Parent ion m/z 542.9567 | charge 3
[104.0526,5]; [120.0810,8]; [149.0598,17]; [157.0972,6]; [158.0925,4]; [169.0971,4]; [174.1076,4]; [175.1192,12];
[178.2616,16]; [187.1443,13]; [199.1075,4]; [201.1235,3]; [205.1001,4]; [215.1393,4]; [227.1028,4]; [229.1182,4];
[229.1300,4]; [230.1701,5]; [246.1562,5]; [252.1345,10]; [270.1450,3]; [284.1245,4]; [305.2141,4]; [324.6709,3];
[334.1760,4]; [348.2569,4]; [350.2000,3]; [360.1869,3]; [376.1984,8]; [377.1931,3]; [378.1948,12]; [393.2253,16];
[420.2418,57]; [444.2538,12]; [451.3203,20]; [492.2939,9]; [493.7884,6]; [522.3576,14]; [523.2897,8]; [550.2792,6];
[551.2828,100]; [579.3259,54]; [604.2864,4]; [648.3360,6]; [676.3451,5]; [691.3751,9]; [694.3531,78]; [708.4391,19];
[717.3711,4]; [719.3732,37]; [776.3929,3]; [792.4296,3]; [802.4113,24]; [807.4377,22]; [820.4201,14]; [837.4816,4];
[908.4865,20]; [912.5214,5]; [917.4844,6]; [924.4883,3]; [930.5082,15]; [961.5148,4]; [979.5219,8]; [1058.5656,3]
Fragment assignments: 551.2828 = b2, 694.3531 = y6, 420.2418 = b1, 579.3259 = y5, 719.3732 = b4, 802.4113 = b5-H2O, 807.4377 = y7, 908.4865 = y8, 393.2253 = y3, 820.4201 = b5, 187.1443 = internal-TI-CO, 175.1192 = y1, 252.1345 = internal-PAT-H2O, 492.2939 = y4, 691.3751 = a4, 376.1984 = y3-NH3, 979.5219 = y9, 523.2897 = a2, 120.0810 = imm. F, 648.3360 = b3, 676.3451 = y6-H2O, 104.0526 = imm. M, 246.1562 = y2, 961.5148 = y9-H2O, 305.2141 = whole tag, 229.1182 = internal-ID, 158.0925 = y1-NH3, 169.0971 = internal-PA, 215.1393 = internal-TI, 334.1760 = internal-SVF, 229.1300 = y2-NH3, 792.4296 = a5, 1058.5656 = y10-H2O, 270.1450 = internal-PAT, 201.1235 = internal-ID-CO
Potential peptides: {"[TMTpro]-DMPATIDSVFAR": 0.99}
Chemical formula: C65[13C]7H116N16[15N]2O22S | Theoretical neutral mass: 1625.8408 Da | Precursor error: +4.6 ppm | Share of listed intensity explained: 73% | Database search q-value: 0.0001 | Measured neutral mass: 1625.848 Da

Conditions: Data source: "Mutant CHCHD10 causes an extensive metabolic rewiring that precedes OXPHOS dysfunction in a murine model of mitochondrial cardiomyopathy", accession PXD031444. The analysed material came from Mus musculus. Recorded for this sample: material: heart. The proteins underwent trypsin digestion. Spectra from Orbitrap Fusion Lumos, fragmentation method HCD.